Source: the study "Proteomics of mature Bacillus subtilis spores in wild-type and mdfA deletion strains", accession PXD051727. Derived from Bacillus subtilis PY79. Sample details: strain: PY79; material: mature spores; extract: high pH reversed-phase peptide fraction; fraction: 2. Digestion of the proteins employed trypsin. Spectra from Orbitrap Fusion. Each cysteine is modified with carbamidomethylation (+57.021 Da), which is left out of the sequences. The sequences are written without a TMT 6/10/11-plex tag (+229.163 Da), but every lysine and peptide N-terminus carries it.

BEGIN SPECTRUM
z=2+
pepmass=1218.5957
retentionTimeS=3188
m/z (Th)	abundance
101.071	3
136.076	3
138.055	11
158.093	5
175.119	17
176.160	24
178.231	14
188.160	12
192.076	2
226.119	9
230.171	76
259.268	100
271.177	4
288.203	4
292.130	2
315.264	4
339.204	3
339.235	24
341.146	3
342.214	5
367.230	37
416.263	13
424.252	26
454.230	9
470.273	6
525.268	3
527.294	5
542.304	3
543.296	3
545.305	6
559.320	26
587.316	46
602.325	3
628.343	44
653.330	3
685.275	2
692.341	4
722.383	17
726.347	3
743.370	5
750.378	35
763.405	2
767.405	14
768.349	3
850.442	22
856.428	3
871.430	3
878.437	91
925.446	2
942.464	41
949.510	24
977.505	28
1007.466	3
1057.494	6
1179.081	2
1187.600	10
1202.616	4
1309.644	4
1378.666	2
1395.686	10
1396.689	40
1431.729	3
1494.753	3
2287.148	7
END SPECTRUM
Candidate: HGYYQVPQLDAQDM(ox)EQLR
ID confidence: 99%
Modified residues: oxidation on M14 | Elemental formula: C103[13C]4H163N28[15N]O34S | Calculated monoisotopic mass: 2435.1742 Da | Mass error: +1.1 ppm | Bond coverage: 12 of 17 | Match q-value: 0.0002 | Protein's organism: Bacillus subtilis
Identified fragments: 878.44 = b5, 230.17 = intact tag, 587.32 = b3, 628.34 = y5-CH4SO, 942.46 = y8-CH4SO, 367.23 = b1, 750.38 = b4, 977.51 = b6, 559.32 = a3, 424.25 = b2, 339.24 = a1, 949.51 = a6, 850.44 = a5, 722.38 = a4, 175.12 = y1, 416.26 = y3, 1395.69 = y12-CH4SO, 454.23 = int PQLD, 545.31 = y4, 1057.49 = y9-CH4SO, 158.09 = y1-NH3, 527.29 = y4-H2O, 743.37 = y6-CH4SO, 271.18 = y2-NH3, 692.34 = y5, 288.20 = y2, 1202.62 = b8, 339.20 = int PQL, 1494.75 = y13-CH4SO, 136.08 = imm Y, 871.43 = y7-CH4SO, 525.27 = int PQLDA, 101.07 = imm Q, 653.33 = int PQLDAQ, 925.45 = y15^2